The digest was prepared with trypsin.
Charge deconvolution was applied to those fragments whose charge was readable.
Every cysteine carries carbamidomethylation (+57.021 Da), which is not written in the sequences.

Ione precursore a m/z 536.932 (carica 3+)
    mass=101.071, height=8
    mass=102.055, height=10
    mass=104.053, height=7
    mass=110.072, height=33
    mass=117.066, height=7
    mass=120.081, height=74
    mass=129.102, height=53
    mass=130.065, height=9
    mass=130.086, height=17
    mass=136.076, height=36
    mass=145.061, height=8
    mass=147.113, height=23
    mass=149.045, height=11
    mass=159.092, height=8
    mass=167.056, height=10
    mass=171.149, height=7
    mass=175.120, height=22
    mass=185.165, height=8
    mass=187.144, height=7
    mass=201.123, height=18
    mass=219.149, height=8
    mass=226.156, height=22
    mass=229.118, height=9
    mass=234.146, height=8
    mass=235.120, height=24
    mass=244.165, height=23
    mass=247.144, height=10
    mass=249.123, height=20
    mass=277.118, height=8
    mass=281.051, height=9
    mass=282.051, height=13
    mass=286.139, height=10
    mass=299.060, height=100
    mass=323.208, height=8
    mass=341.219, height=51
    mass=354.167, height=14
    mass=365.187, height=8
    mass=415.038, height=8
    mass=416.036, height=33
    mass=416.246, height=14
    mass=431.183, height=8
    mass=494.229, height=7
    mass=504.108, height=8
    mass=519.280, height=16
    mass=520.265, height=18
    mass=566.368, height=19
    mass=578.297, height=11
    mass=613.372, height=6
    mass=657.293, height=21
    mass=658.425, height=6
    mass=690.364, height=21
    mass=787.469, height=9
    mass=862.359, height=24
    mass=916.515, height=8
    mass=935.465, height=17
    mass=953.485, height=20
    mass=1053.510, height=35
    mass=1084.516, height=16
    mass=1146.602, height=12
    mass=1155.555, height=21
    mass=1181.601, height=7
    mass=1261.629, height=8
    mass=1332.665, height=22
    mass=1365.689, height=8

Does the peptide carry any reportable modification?
Negative.

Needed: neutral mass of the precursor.
The calculation (m/z − 1.00728) × 3 returns 1607.774 Da.

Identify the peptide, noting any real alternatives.
1. FEADTEEELERIK (prob. 99%)

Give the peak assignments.
102.055	imm. E
120.081	imm. F
129.102	y1-H2O
130.086	y1-NH3
147.113	y1
249.123	a2
277.118	b2
658.425	y5
787.469	y6
916.515	y7
1146.602	y9
1261.629	y10
1332.665	y11

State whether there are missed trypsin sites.
1 missed: after R11.

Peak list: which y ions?
y1, y5, y6, y7, y9, y10 and y11.

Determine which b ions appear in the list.
b2.

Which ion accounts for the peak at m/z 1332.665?
mz=1332.665; ion=y11; description=the last 11 residues (ADTEEELERIK), charge 1+